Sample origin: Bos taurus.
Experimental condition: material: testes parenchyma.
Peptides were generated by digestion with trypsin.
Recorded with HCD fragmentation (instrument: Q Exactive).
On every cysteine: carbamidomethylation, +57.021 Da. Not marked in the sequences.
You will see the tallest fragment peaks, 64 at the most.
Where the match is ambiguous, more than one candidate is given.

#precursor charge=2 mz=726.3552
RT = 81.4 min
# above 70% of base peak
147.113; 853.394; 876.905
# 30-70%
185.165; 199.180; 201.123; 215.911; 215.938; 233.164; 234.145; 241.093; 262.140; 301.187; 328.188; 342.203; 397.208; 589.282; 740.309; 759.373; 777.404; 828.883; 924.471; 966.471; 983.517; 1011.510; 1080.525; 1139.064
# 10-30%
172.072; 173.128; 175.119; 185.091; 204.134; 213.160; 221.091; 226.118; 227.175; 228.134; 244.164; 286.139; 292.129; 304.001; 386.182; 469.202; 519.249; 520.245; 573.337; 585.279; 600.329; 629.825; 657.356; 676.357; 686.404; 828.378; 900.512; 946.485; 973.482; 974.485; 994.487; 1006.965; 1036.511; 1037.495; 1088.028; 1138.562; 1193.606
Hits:
- NGSLNIIDDFESK, probability 99%
Mods: none; Chemical formula: C62H98N16O24; Calculated monoisotopic mass: 1450.6940 Da; Bond coverage: 8 of 12; From protein: WAS/WASL interacting protein family member 3 (WIPF3, A0A3Q1MM77); Protein positions: 413-425; Measured neutral mass: 1450.696 Da
Explained peaks: y1 (147.113), y2 (234.145), y6 (740.309), y7 (853.394), y8 (966.471), y9 (1080.525), y10 (1193.606), b2 (172.072), b3-18 (241.093), b5-17 (469.202), int(IID) (342.203)